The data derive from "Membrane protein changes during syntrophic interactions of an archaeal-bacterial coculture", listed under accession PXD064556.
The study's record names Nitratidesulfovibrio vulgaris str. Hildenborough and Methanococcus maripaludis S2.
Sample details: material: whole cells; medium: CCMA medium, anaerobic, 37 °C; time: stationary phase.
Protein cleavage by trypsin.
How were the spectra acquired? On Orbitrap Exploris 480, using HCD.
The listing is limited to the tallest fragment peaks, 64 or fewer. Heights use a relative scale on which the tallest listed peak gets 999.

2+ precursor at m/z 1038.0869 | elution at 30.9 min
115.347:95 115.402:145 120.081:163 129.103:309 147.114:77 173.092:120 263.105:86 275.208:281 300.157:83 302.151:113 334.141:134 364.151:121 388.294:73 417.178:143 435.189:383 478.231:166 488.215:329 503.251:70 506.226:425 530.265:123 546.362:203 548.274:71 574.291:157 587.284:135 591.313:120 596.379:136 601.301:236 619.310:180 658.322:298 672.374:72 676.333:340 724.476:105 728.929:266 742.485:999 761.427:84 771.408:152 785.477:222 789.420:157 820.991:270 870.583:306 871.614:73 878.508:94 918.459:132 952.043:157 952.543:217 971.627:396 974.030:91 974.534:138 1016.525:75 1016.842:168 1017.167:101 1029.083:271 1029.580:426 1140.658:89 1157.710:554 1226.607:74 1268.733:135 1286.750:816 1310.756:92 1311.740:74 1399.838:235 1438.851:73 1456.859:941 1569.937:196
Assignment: ATFDALGIEWTKPVGTIKK
Probability correct: 99%
Mods: none | Molecular formula: C97H155N23O27 | Intensity explained: 87% | Backbone bonds with an ion: 15 of 18 | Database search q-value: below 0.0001
Fragment matches: 147.114 y1 | 275.208 y2 | 388.294 y3 | 546.362 y5 | 742.485 y7 | 870.583 y8 | 971.627 y9 | 1157.710 y10 | 1286.750 y11 | 1399.838 y12 | 1456.859 y13 | 728.929 y13(2+) | 1569.937 y14 | 785.477 y14(2+) | 820.991 y15(2+) | 878.508 y16(2+) | 952.043 y17(2+) | 173.092 b2 | 435.189 b4 | 506.226 b5 | 619.310 b6 | 676.333 b7 | 789.420 b8 | 918.459 b9 | 129.103 y1-H2O | 724.476 y7-H2O | 1268.733 y11-H2O | 1438.851 y13-H2O | 302.151 b3-H2O | 417.178 b4-H2O | 488.215 b5-H2O | 601.301 b6-H2O | 658.322 b7-H2O | 771.408 b8-H2O | 478.231 a5 | 591.313 a6 | 761.427 a8 | 1029.083 precursor-H2O(2+) | 1029.580 precursor-NH3(2+) | 263.105 int. FD | 300.157 int. DAL | 334.141 int. FDA | 364.151 int. TFD | 530.265 int. IEWT | 596.379 int. PVGTIK | 120.081 immonium F | 952.543 y17(2+) iso1